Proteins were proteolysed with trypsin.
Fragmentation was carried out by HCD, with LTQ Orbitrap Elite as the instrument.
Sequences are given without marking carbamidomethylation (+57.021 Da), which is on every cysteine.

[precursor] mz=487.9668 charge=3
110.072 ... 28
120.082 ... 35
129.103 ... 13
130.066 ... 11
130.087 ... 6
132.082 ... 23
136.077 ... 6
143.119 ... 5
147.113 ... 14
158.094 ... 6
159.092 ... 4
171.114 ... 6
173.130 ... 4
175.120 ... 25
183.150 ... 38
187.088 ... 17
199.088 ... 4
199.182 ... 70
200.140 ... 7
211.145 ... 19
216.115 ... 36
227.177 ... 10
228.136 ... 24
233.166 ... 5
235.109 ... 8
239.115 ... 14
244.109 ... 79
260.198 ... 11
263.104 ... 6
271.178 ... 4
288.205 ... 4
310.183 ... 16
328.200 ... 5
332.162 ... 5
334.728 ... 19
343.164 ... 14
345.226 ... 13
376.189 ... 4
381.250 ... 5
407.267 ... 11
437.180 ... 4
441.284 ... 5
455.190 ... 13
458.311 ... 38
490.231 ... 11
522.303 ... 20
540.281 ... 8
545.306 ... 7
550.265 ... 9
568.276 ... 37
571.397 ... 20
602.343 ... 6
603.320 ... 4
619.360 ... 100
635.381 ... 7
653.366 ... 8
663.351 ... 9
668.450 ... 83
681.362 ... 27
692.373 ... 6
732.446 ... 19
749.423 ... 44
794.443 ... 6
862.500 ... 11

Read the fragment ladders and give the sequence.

The precursor sits at m/z 487.9668 with charge 3+, so the neutral mass is 1460.879 Da.

y series, C-terminal residue first, counted from water plus a proton (19.018):
y1 175.120: +156.102 = R
y2 288.205: +113.085 = L/I
y3 345.226: +57.021 = G
y4 458.311: +113.085 = L/I
y5 571.397: +113.086 = L/I
y6 668.450: +97.053 = P
Spacing between the final y ion and MH+: 793.44 = residues left unassigned

The b series is read from the N-terminus and starts from a proton (1.007):
b2 239.115: +238.108 = a mass that would fit H + T
b4 455.190: +216.075 = a mass that would fit D + T, or E + S
b5 568.276: +113.086 = L/I
b6 681.362: +113.086 = L/I
b7 794.443: +113.081 = L/I

That gives {238.108}{216.075}LLLPLLGLR; these steps do not settle the rest. Leu and Ile weigh the same, so both are written L.

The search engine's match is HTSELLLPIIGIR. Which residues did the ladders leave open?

238.108 Da is HT, whose residues add up to 238.107.
216.075 Da is SE, whose residues add up to 216.075.
Its calculated mass is 1460.871 Da, and the precursor gives 1460.879.

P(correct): 0.99
Identified fragments:
- 175.12: y1
- 288.21: y2
- 345.23: y3
- 458.31: y4
- 571.40: y5
- 668.45: y6
- 334.73: y6^2
- 239.12: b2
- 455.19: b4
- 568.28: b5
- 681.36: b6
- 794.44: b7
- 158.09: y1-17
- 271.18: y2-17
- 328.20: y3-17
- 441.28: y4-17
- 437.18: b4-18
- 550.27: b5-18
- 663.35: b6-18
- 635.38: b12-18^2
- 540.28: a5
- 653.37: a6
- 381.25: internal-PIIG
- 110.07: Imm-H